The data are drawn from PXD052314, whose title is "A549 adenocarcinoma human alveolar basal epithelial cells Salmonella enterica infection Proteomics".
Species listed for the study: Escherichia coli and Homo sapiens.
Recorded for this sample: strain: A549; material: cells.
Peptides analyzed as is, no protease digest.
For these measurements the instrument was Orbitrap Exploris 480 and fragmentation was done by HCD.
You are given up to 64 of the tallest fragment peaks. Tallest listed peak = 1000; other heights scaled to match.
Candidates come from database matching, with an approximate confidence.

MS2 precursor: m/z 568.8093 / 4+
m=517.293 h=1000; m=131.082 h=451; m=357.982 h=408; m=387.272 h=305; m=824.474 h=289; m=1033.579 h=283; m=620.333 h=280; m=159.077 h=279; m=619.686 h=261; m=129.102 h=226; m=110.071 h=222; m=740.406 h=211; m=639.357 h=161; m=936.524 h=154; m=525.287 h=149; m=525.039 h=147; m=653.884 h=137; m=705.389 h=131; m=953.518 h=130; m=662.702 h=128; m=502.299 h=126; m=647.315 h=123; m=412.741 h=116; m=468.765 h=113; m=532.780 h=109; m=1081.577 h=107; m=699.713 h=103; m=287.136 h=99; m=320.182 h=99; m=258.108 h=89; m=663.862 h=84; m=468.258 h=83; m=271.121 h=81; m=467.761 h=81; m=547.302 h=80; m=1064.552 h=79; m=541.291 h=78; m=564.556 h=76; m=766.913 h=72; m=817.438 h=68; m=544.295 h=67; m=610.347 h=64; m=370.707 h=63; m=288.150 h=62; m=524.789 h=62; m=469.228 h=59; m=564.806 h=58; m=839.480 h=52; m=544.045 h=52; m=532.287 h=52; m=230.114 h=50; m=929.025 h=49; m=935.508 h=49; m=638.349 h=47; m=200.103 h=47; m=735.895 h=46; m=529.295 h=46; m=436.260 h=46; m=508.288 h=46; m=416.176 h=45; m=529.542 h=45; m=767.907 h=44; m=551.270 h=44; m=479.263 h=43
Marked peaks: y3 at 387.272, y4 at 502.299, y5 at 639.357, y5++ at 320.182, y6 at 740.406, y6++ at 370.707, y7 at 839.480, y8 at 936.524, y8++ at 468.765, y9 at 1033.579, y9++ at 517.293, y16++ at 929.025, y16+++ at 619.686, y17+++ at 662.702, y18+++ at 705.389, y18++++ at 529.295, b2 at 159.077, b3 at 287.136, b4 at 416.176, b14++ at 766.913, b15++ at 817.438, y9-H2O++ at 508.288, a2 at 131.082, parent-NH3++++ at 564.556, int AQ at 200.103, int QE-CO at 230.114, int QE at 258.108, int PPVTH at 532.287, int PPVTHD at 647.315, imm H at 110.071, y18++++ isotope at 529.542, parent-NH3++++ isotope at 564.806
Best hit: SAQEPARKKQDPPVTHDLRV
Certainty: firm
Not ruled out: nothing close
Modified residues: none
Formula: C97H162N32O31
Error: -0.1 ppm
Explained intensity: 59%
Backbone bonds with an ion: 10 of 19
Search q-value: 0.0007
Precursor neutral mass: 2271.208 Da
Residues the ladder does not order: S1-A2, P5-D11, L18-V20